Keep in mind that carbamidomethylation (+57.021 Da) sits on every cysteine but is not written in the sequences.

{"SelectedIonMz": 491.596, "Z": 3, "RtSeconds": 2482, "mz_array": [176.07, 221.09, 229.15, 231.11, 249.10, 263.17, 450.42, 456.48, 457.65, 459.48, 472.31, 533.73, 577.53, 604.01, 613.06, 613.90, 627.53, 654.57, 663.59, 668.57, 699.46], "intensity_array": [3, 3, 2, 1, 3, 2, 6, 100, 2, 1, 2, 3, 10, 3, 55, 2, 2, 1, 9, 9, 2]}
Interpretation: FTASTFTAIKTER (prob. 0.90)
Formula: C66H105N17O21 | Theoretical neutral mass: 1471.7671 Da | Share of listed intensity explained: 39% | Bond coverage: 4 of 12 | Source protein: Glucose-signaling factor 2 (GSF2, Q04697) | Location: 307-319 | Species: Saccharomyces cerevisiae
Assignments: a_2 at 221.09, b_2 at 249.10, y_9²⁺ at 533.73, y_10²⁺ at 577.53, y_11-H2O²⁺ at 604.01, y_11²⁺ at 613.06, y_12²⁺ at 663.59

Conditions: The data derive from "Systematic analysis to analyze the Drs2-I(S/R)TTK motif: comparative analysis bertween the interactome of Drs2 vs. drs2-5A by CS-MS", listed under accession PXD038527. The sample was obtained from Saccharomyces cerevisiae. Sample conditions: material: cells; treatment: DSSO crosslinking 2.5 mM; extract: GFP-Trap pull-down. Digestion enzyme: trypsin. The measurements used LTQ Orbitrap Velos as the mass spectrometer and CID for fragmentation. Fragment m/z values are accurate only to about 0.5.